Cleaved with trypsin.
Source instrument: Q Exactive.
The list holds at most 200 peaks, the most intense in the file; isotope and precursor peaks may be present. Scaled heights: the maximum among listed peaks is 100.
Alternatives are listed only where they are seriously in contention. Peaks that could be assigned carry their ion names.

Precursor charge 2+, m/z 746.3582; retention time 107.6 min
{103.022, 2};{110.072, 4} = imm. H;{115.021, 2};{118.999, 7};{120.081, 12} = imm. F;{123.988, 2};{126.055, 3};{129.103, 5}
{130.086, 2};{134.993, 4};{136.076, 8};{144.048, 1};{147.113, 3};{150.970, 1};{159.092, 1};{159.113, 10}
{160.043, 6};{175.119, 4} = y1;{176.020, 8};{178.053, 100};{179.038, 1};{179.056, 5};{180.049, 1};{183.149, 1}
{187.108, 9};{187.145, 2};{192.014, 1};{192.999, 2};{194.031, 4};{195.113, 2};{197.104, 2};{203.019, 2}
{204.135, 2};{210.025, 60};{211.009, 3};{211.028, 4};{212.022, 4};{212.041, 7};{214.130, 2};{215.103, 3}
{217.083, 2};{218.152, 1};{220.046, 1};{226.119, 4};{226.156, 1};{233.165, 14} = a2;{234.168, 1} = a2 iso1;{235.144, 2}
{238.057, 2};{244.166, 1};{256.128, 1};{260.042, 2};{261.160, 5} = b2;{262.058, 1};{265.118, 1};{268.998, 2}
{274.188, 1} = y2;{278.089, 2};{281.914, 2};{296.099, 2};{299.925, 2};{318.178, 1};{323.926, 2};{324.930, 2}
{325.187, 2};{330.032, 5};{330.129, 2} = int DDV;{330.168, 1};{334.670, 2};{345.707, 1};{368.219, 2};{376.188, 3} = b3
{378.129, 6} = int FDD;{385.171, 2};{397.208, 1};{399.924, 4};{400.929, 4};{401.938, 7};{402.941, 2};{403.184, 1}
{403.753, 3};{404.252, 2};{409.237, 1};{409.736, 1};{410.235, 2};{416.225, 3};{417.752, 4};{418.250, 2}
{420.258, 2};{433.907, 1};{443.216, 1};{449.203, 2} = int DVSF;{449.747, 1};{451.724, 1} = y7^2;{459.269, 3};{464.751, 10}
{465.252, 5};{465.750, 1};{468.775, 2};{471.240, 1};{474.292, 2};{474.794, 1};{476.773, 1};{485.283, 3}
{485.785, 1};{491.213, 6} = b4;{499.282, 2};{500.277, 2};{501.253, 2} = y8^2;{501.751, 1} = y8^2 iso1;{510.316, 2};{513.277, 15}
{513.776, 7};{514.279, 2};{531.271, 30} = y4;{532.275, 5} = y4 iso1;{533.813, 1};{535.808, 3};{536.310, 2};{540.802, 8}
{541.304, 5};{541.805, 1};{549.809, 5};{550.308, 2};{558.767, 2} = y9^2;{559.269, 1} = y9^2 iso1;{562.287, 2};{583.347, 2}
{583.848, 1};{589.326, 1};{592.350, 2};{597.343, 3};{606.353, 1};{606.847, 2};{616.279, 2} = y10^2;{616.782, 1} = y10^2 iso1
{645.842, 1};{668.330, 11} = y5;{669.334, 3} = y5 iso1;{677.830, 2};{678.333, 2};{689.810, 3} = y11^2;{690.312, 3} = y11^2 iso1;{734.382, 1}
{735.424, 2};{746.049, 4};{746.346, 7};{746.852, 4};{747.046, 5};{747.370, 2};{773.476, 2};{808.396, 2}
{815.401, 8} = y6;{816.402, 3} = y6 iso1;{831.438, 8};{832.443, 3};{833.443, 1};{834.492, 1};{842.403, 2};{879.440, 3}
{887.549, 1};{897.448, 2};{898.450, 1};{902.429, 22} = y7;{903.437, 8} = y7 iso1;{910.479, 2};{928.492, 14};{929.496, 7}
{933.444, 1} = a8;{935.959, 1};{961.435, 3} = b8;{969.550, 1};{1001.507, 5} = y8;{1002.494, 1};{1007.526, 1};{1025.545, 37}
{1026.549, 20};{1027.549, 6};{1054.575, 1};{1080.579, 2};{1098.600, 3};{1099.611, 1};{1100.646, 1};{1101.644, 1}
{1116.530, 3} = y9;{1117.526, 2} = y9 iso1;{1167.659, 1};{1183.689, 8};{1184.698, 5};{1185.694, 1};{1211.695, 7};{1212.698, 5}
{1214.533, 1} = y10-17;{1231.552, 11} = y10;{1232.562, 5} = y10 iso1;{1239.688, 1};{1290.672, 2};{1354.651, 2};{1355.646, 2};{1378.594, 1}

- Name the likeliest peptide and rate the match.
  1. LFDDVSFHPC(+57.02)VR: 99%
Likely interfering peptide: GRPKAPQVYTIPPPKEQMAK (3+), giving y1 147.113, b2 214.130, y2 218.152, b5 510.316, y6 734.382, b7 735.424, y7 831.438, b8 834.492, y8 928.492, y9 1025.545, b10 1098.600, b11 1211.695